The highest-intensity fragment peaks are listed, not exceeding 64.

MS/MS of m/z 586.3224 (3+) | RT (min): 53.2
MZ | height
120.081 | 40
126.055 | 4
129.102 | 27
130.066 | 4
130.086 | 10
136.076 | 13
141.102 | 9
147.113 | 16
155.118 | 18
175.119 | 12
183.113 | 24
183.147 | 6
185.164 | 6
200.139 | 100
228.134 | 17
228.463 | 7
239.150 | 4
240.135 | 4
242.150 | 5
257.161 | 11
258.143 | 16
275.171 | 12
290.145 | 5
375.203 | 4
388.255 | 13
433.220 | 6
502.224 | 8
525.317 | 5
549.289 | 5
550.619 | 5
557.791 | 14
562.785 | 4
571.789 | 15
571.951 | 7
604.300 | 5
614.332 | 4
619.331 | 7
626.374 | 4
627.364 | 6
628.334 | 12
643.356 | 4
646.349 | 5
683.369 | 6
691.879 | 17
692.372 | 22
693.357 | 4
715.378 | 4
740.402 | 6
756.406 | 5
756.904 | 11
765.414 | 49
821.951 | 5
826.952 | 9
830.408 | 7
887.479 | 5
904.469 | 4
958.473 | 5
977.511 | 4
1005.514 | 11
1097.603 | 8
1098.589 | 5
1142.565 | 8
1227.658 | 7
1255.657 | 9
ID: NLFERPLFNTHLQK (prob. 0.99)
Modified residues: none
Formula: C81H125N23O21
Monoisotopic mass: 1755.9420 Da
Error: +1.9 ppm
Bonds covered: 11 of 13
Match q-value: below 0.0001
Protein: RecQ-like DNA helicase BLM (BLM, P54132)
Neutral mass: 1755.945 Da
Residues the ladder does not order: P6-L7, N9-T10
Peak identities: F immonium 120.081 | y1-H2O 129.102 | y1-NH3 130.086 | y1 147.113 | a2 200.139 | b2 228.134 | LQ internal 242.150 | y2-H2O 257.161 | y2-NH3 258.143 | y2 275.171 | b3 375.203 | y3 388.255 | FER internal 433.220 | y4 525.317 | b9-NH3++ 557.791 | y10++ 627.364 | y11-NH3++ 683.369 | y11++ 691.879 | y6 740.402 | y12-H2O++ 756.406 | y12-NH3++ 756.904 | y12++ 765.414 | y13++ 821.951 | y7 887.479 | y9 1097.603

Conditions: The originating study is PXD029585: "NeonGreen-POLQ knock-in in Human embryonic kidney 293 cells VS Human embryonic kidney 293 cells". The sample material stems from Homo sapiens. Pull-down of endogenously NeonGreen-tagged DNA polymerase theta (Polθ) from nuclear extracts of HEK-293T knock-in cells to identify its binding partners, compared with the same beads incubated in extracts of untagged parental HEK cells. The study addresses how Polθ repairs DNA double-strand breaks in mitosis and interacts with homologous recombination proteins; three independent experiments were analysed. Recorded for this sample: strain: HEK-293T; material: nuclear extract; extract: mNeonGreen-Trap immunoprecipitation. Proteins were proteolysed with trypsin. Spectra were acquired by HCD fragmentation; the instrument was Orbitrap Exploris 480.